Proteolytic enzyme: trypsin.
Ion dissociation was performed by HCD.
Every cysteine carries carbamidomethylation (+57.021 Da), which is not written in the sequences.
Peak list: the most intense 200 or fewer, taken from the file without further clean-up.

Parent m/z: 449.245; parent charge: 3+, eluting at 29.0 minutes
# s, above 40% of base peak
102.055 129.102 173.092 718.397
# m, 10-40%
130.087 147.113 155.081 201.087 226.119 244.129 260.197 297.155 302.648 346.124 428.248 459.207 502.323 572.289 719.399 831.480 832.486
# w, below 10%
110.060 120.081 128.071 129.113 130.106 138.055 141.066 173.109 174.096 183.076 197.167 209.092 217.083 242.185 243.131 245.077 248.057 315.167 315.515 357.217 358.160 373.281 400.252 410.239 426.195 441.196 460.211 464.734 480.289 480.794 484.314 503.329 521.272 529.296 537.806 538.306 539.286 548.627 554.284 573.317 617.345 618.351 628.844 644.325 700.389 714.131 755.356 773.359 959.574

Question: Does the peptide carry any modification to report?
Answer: No modification to report.

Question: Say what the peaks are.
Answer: E immonium at 102.055, y(1)-H2O at 129.102, y(1)-NH3 at 130.087, y(1)-H2O isotope at 130.106, y(1) at 147.113, a(2) at 173.092, a(2) isotope at 174.096, b(2)-H2O at 183.076, b(2) at 201.087, int TD at 217.083, y(2)-H2O at 242.185, a(3) at 244.129, int DE at 245.077, y(2) at 260.197, int ADK at 315.167, int TDE at 346.124, int DEL at 358.160, y(3) at 373.281, int ADKI at 428.248, int ITDE at 459.207, int ITDE isotope at 460.211, y(8)++ at 480.289, y(8)++ isotope at 480.794, y(4)-H2O at 484.314, y(4) at 502.323, y(4) isotope at 503.329, y(9)-NH3++ at 529.296, y(9)++ at 537.806, y(9)++ isotope at 538.306, y(10)++ at 573.317, y(5) at 617.345, y(5) isotope at 618.351, y(11)-H2O++ at 628.844, y(6)-H2O at 700.389, y(6) at 718.397, y(6) isotope at 719.399, y(7) at 831.480, y(7) isotope at 832.486, y(8) at 959.574

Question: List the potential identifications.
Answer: {"AEADKITDELLK": "firm, 99%"}

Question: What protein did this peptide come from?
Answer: phosphoenolpyruvate carboxykinase (GTP) (I3NX80), residues 70 to 81 (shared; other genes: 2).

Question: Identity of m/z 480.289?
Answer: m/z 480.289 is identified as y(8)++, representing the last 8 residues (KITDELLK), charge 2+.

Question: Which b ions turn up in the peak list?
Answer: b2.